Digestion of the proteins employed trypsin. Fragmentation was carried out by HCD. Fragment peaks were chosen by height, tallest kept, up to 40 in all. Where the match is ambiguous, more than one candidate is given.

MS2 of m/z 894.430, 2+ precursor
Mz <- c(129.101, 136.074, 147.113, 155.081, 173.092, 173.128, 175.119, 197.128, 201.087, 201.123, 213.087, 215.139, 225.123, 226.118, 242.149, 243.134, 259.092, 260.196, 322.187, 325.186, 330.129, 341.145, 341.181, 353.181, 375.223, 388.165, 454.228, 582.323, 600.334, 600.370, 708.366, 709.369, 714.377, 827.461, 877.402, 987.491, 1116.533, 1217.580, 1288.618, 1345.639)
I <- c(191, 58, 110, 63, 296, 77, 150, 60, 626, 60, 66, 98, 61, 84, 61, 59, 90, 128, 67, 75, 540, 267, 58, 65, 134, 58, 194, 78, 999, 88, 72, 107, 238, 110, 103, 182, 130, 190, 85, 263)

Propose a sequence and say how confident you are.
AQ(deam)ELGATEC(cam)LNPQDLK
Estimated probability: 0.99

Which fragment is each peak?
600.334 is y5; 201.087 is b2; 330.129 is b3; 173.092 is a2; 341.145 is PQD internal; 1345.639 is y12; 714.377 is y6; 454.228 is PQDL internal; 129.101 is y1-H2O; 1217.580 is y10; 987.491 is y8; 375.223 is y3; 1116.533 is y9; 260.196 is y2; 147.113 is y1; 827.461 is y7; 215.139 is EL-CO internal; 259.092 is Q(deam)E internal; 1288.618 is y11; 226.118 is PQ internal; 582.323 is y5-H2O; 325.186 is LNP internal; 242.149 is LGA internal; 225.123 is EL-H2O internal; 243.134 is EL internal; 388.165 is C(cam)LN internal

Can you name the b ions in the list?
b2 and b3.

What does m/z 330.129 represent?
The m/z 330.129 peak is b3, meaning the first 3 residues (AQE), charge 1+.

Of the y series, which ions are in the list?
y1, y2, y3, y5, y6, y7, y8, y9, y10, y11 and y12.